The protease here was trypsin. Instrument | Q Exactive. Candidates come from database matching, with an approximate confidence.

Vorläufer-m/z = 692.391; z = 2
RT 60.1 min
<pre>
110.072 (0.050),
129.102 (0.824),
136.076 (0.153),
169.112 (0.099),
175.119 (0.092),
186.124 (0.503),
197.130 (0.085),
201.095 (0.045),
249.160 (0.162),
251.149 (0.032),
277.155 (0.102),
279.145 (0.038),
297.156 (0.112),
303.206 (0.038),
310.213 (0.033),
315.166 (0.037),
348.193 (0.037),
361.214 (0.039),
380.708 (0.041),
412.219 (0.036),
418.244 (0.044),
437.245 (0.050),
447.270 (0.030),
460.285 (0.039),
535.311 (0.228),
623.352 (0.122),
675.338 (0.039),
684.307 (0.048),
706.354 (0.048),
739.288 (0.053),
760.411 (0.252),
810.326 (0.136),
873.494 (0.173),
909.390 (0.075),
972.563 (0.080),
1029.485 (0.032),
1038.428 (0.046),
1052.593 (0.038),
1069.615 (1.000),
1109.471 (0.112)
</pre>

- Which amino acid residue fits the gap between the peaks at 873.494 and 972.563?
  The match is valine (V): gap 99.069, residue mass 99.068.

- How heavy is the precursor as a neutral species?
  The m/z less the proton mass (1.00728), all multiplied by 2, is 1382.767 Da.

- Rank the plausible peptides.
  [Acetyl]-SGKPVLHYVSVR (confidence 98%)

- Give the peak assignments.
  175.12 y1, 460.29 y4, 623.35 y5, 760.41 y6, 380.71 y6(2+), 873.49 y7, 972.56 y8, 1069.62 y9, 535.31 y9(2+), 315.17 b3, 412.22 b4, 1052.59 y9-NH3, 297.16 b3-H2O, 186.12 int(GK), 197.13 int(PV), 251.15 int(LH), 310.21 int(PVL), 447.27 int(PVLH), 110.07 H immonium, 136.08 Y immonium